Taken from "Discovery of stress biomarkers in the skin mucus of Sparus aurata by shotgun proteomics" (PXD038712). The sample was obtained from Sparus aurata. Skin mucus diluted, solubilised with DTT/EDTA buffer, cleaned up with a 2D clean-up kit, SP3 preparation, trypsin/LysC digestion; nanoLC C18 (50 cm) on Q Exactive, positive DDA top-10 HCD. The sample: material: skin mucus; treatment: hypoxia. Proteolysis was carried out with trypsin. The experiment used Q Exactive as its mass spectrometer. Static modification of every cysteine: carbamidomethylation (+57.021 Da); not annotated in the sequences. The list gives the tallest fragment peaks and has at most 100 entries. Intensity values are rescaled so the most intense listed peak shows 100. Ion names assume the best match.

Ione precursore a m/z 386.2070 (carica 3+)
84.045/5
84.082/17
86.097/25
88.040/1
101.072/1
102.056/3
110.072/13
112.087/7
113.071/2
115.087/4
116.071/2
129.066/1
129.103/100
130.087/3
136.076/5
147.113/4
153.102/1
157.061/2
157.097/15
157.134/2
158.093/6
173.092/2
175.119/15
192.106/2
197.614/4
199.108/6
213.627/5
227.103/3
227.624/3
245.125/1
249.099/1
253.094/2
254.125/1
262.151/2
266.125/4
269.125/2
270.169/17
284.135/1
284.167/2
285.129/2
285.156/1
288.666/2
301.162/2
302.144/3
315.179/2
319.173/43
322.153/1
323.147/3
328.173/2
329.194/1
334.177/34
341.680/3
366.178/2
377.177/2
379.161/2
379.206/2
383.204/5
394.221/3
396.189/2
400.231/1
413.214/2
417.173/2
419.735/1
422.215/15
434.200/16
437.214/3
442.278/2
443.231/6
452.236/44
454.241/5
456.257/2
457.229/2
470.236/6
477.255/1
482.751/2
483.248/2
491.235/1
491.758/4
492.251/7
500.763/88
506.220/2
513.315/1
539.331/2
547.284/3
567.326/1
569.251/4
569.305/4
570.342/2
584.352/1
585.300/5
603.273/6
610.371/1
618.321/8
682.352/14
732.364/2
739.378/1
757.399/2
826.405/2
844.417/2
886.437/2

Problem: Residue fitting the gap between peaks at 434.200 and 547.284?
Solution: That is a gap of 113.084, so it matches leucine or isoleucine (L/I) (residue mass 113.084).

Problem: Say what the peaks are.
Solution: y1 (175.119); y2 (262.151); y3 (319.173); y4 (434.200); y5 (547.284); y6 (618.321); y8 2+ (452.236); y9 2+ (500.763); y9 3+ (334.177); b2 (157.097); y1-NH3 (158.093); y2-NH3 (245.125); y3-H2O (301.162); y3-NH3 (302.144); y4-NH3 (417.173); y7-NH3 (757.399); y8-NH3 (886.437); y8-H2O 2+ (443.231); y9-NH3 2+ (492.251); b10-H2O 2+ (482.751); a2 (129.103); int PE-CO (199.108); int PE (227.103); int PER (383.204); int PERA (454.241); int RAID (456.257); int PERAI (567.326); int PERAID (682.352); immonium E-H2O (84.045); immonium L/I (86.097); immonium D (88.040); immonium E (102.056); immonium R-NH3 (112.087)

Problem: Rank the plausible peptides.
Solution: GVPERAIDGSR
Match probability: 99%